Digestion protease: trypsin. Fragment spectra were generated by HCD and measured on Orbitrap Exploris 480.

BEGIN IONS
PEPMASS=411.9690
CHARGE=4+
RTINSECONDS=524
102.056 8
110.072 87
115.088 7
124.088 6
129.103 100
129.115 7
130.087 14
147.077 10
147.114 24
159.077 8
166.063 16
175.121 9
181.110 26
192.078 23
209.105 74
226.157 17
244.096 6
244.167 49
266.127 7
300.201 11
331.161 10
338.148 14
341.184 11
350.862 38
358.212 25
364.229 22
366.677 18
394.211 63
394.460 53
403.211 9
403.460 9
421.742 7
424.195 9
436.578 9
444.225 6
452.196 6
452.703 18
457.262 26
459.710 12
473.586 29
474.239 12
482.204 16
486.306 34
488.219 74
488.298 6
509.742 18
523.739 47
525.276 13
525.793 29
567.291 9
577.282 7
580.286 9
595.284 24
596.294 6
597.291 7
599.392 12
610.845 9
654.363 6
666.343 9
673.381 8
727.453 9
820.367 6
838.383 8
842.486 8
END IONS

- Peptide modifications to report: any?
  No, nothing to report.

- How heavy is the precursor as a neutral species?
  Using (m/z − 1.00728) × 4, the mass is 1643.847 Da.

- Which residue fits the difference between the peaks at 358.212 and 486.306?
  Gap 128.094: lysine (K), residue mass 128.095.

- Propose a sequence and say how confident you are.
  AHESGIHADGALKNPK
Certainty: high

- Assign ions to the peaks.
  102.056: Imm-E | 110.072: Imm-H | 129.103: y1-H2O | 130.087: y1-NH3 | 147.114: y1 | 181.110: a2 | 209.105: b2 | 226.157: y2-H2O | 244.096: internal ADG | 244.167: y2 | 300.201: y5²⁺ | 338.148: b3 | 341.184: y3-NH3 | 350.862: y10³⁺ | 358.212: y3 | 364.229: y7²⁺ | 366.677: b7²⁺ | 394.211: y15⁴⁺ | 394.460: y15⁴⁺ isotope | 421.742: y8²⁺ | 436.578: y13³⁺ | 457.262: y9²⁺ | 459.710: b9²⁺ | 482.204: b5 | 486.306: y4 | 488.219: b10²⁺ | 523.739: b11²⁺ | 525.276: y15³⁺ | 525.793: y10²⁺ | 567.291: a6 | 577.282: b6-H2O | 580.286: b12²⁺ | 595.284: b6 | 599.392: y5 | 610.845: y12²⁺ | 654.363: y13²⁺ | 727.453: y7 | 842.486: y8